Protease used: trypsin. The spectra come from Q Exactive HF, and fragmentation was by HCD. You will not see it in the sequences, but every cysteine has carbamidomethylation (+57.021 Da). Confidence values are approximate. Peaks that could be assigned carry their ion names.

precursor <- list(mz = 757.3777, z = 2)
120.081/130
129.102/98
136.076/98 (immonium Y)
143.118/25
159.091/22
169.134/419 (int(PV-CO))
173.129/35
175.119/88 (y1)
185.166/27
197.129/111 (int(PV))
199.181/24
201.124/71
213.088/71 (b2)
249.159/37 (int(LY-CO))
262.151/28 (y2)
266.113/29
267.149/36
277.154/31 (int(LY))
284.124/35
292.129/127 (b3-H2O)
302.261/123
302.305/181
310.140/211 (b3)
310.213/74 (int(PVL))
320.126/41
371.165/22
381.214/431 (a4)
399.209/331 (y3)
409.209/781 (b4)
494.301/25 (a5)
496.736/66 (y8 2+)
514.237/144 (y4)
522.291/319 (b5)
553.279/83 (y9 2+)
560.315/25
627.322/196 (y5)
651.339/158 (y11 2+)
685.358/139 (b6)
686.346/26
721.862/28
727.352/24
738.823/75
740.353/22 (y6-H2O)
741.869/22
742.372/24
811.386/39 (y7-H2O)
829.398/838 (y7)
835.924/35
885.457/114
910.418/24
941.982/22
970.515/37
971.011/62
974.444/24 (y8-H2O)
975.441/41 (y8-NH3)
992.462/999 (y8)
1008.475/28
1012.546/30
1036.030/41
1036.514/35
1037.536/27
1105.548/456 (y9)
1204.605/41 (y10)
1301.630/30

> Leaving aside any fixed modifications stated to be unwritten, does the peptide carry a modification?
Yes, specifically cyclisation to pyroglutamate on the N-terminus.

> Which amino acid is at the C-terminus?
R (arginine).

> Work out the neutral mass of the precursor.
1512.741 Da = 2 × (m/z − 1.00728).

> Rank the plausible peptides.
  (pyro)-QTPVLYAMLDHSR - very strong

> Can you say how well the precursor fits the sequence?
The calculated value is m/z 757.3770, and the resulting error is +0.9 ppm.

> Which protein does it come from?
Myelin protein P0 (MPZ, P25189), residues 215 to 227.

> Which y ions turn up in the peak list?
y1, y2, y3, y4, y5, y7, y8, y9, y10 and y11.